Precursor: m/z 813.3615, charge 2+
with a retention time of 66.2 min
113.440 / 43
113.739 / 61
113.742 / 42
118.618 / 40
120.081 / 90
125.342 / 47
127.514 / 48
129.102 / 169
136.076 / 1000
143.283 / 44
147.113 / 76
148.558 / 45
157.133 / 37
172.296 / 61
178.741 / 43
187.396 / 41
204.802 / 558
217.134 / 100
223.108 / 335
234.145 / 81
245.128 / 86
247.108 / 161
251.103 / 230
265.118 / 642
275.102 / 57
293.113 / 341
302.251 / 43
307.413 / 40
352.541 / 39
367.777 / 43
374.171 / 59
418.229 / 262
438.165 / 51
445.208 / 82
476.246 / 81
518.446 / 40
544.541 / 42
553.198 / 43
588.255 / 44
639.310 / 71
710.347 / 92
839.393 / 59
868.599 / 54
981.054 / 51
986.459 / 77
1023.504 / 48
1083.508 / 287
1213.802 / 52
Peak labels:
- y1, 147.113
- y2, 234.145
- y4, 476.246
- y5, 639.310
- y6, 710.347
- y7, 839.393
- y8, 986.459
- y9, 1083.508
- b2, 293.113
- y1-H2O, 129.102
- b2-H2O, 275.102
- b3-H2O, 438.165
- a2, 265.118
- int PF-CO, 217.134
- int YS-CO, 223.108
- int PF, 245.128
- int YS, 251.103
- int PFE, 374.171
- int PFEA, 445.208
- imm(F), 120.081
- imm(Y), 136.076
Candidate: EYYSPFEAYNQSK (confidence 0.99)
Mods: none
Elemental formula: C75H100N16O25
Explained intensity: 66%
Backbone bonds with an ion: 9 of 12
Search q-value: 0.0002
Observed mass: 1624.708 Da

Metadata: enzyme=trypsin. Instrument = Q Exactive.